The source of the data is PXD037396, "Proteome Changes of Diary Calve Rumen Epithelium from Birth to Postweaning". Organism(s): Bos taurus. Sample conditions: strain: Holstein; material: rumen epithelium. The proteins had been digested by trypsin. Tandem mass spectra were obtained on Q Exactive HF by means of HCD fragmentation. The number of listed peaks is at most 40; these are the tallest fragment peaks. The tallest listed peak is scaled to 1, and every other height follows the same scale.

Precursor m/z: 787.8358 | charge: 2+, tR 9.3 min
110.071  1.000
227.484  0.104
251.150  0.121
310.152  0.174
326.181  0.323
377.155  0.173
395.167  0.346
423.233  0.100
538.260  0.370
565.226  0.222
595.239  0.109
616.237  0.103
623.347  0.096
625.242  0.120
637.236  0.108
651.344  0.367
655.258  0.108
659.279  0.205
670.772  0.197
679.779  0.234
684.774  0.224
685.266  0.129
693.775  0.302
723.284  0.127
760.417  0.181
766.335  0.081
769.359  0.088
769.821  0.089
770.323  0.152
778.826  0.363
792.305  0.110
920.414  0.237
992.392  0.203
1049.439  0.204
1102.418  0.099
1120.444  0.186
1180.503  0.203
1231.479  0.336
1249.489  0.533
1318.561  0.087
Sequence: EQHMEHQEAEHLG
Confidence: very high
Elemental formula: C64H95N21O24S; Matched intensity: 61%; Cleavages seen: 7 of 12; Protein match: IVL protein (IVL, A6QNU2); Location: 315-327; Taxon: Bos taurus; Measured neutral mass: 1573.657 Da; Cleavage: one end was not made by the enzyme; Stretches of unproven order: E1-Q2, M4-E5, Q7-A9, L12-G13
Fragment matches: 110.071 [immonium H], 251.150 [HL internal], 326.181 [y3], 377.155 [b3-H2O], 395.167 [b3], 616.237 [b10-H2O++], 625.242 [b10++], 637.236 [b5-H2O], 659.279 [y11++], 684.774 [b11-H2O++], 685.266 [b11-NH3++], 693.775 [b11++], 766.335 [y7-NH3], 778.826 [precursor-H2O++], 792.305 [b6], 920.414 [y8], 1120.444 [b9], 1180.503 [y10], 1231.479 [b10-H2O], 1249.489 [b10]